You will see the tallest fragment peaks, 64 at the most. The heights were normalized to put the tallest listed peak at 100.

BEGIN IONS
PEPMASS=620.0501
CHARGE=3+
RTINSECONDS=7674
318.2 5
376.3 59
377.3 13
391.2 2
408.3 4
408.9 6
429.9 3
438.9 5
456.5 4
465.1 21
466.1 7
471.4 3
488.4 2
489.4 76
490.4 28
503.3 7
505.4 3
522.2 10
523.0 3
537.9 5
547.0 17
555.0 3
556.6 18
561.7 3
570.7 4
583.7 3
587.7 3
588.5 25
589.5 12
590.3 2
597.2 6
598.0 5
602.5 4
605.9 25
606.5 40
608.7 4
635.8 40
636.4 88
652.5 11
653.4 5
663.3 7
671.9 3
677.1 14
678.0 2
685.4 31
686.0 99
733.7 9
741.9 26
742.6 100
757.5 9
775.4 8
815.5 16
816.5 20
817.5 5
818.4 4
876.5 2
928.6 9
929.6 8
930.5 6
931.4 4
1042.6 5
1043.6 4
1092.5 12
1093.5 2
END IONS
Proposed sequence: (tmt)-LLPVYLNC(nem)VLK(tmt)
P(correct): 0.99
Close rivals: nothing close
Precursor error: +4.4 ppm | Intensity explained: 42% | Bonds covered: 7 of 10 | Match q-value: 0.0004 | Observed mass: 1857.128 Da
Ions assigned:
* 489.4 = y2+
* 376.3 = y1+
* 635.8 = b8++
* 685.4 = b9++
* 490.4 = y2+ isotope
* 741.9 = b10++
* 588.5 = y3+
* 465.1 = b6++
* 816.5 = y4+
* 815.5 = b5+
* 377.3 = y1+ isotope
* 589.5 = y3+ isotope
* 652.5 = b4+
* 522.2 = y6++ or b7++
* 928.6 = b6+
* 1042.6 = b7+
* 817.5 = y4+ isotope
* 408.3 = b5++

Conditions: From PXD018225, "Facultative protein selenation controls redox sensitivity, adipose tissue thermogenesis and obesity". In terms of species, the sample is from Mus musculus. Protease used: trypsin. Spectra were acquired by CID fragmentation; the instrument was LTQ Orbitrap Velos. Fragment m/z values are accurate only to about 0.5.